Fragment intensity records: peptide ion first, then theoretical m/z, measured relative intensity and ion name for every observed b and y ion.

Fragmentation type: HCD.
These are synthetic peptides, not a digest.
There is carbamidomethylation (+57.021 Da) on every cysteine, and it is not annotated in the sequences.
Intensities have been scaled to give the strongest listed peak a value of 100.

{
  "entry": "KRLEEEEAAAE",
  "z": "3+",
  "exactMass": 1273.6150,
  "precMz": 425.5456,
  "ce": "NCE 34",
  "peaks": [[148.0604, 100, "y1"], [493.2511, 54, "b8++"], [219.0975, 25, "y2"], [457.7325, 24, "b7++"], [528.7697, 13, "b9++"], [985.4949, 12, "b8"], [393.2112, 8, "b6++"], [914.4578, 7, "b7"], [785.4152, 7, "b6"], [656.3726, 6, "b5"], [1056.5320, 5, "b9"], [527.3300, 5, "b4"], [328.6899, 2, "b5++"], [564.2882, 1, "b10++"], [285.2033, 1, "b2"], [398.2874, 1, "b3"], [264.1686, 1, "b4++"]]
}

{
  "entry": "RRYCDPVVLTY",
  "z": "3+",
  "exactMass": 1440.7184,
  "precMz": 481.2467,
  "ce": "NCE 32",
  "peaks": [[376.1689, 100, "b5++"], [523.7637, 62, "b8++"], [182.0812, 59, "y1"], [474.2294, 43, "b7++"], [580.3057, 28, "b9++"], [283.1288, 21, "y2"], [751.3304, 11, "b5"], [424.6952, 10, "b6++"], [630.8295, 5, "b10++"], [947.4516, 4, "b7"], [1046.5200, 3, "b8"]]
}

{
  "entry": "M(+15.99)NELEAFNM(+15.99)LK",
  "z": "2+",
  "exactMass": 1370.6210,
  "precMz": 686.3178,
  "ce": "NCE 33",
  "peaks": [[262.0856, 100, "b2"], [391.1282, 93, "b3"], [868.4233, 58, "y7"], [739.3807, 51, "y6"], [981.5074, 44, "y8"], [668.3436, 28, "y5"], [521.2752, 24, "y4"], [1110.5499, 16, "y9"], [407.2323, 14, "y3"], [504.2122, 13, "b4"], [260.1969, 10, "y2"], [147.1128, 9, "y1"], [1224.5929, 5, "y10"], [633.2549, 4, "b5"], [704.2920, 4, "b6"], [1112.4387, 1, "b9"]]
}